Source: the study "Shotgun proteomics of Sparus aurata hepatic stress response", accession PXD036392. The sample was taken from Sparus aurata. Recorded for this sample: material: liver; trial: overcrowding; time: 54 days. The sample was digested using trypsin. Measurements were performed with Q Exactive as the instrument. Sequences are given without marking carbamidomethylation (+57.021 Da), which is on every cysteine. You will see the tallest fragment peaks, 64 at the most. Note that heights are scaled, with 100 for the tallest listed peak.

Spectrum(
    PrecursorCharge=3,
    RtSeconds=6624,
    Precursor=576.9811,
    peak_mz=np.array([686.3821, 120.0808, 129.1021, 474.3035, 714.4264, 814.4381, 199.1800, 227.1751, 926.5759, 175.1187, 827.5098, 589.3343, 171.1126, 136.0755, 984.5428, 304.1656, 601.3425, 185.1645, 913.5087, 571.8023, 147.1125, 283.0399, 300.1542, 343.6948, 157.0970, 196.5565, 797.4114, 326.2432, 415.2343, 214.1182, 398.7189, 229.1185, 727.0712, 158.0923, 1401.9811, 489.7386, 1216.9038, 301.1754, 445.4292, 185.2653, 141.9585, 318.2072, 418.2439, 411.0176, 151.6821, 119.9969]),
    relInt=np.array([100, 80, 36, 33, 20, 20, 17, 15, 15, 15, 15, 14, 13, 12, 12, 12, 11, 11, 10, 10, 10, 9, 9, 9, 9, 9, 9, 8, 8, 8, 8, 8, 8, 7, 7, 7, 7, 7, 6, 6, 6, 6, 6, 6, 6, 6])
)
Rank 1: GVFAAAVEAVQPDTVVR [0.99]
Molecular formula: C77H125N21O24; Calculated mass: 1727.9206 Da; Precursor mass error: +0.5 ppm; Cleavages seen: 9 of 16; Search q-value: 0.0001; Protein: Glycerate kinase (GLYCTK, A0A671W8V3); Residues: 37-53; Measured neutral mass: 1727.921 Da
Peak annotations: 120.0808 (F immonium) | 129.1021 (a2) | 157.0970 (b2) | 158.0923 (y1-17) | 171.1126 (AV internal) | 175.1187 (y1) | 214.1182 (AAA internal) | 229.1185 (VE internal) | 300.1542 (AVE internal) | 304.1656 (b3) | 343.6948 (y6^2) | 398.7189 (y7-18^2) | 474.3035 (y4) | 589.3343 (y5) | 686.3821 (y6) | 797.4114 (y7-17) | 814.4381 (y7) | 913.5087 (y8) | 984.5428 (y9)